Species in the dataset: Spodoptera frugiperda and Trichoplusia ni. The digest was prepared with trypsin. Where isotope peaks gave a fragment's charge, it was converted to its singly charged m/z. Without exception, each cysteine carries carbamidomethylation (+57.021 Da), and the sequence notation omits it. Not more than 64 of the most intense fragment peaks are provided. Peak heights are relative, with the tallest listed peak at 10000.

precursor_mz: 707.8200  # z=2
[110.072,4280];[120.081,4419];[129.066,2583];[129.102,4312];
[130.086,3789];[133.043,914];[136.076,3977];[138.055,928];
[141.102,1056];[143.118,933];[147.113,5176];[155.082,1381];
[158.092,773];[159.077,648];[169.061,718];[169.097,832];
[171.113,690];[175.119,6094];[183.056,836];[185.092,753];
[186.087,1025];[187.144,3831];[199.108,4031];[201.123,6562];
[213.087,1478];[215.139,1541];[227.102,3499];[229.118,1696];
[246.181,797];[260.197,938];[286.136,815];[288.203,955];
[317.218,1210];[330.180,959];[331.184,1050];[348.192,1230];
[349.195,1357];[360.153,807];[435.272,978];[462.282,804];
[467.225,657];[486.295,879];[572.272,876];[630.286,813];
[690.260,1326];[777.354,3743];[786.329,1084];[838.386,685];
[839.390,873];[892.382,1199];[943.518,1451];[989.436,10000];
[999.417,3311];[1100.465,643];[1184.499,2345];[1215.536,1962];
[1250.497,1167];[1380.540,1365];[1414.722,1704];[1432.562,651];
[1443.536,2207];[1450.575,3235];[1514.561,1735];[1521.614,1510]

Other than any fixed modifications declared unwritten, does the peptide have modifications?
Modifications to report: none.

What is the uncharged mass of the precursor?
The value is 1413.625 Da, the product of (m/z − 1.00728) and 2.

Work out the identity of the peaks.
y7 = 989.436; y1 = 175.119; imm F = 120.081; imm Y = 136.076; y5 = 777.354; b2 = 129.066; y9 = 1215.536; y6 = 892.382; y4 = 630.286; PDF internal = 360.153; y1-NH3 = 158.092; y3 = 467.225; y8-H2O = 1100.465

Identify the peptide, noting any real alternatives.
{"GAAPEPDFYYER": "99%"}

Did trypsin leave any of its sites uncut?
Missed sites: 0.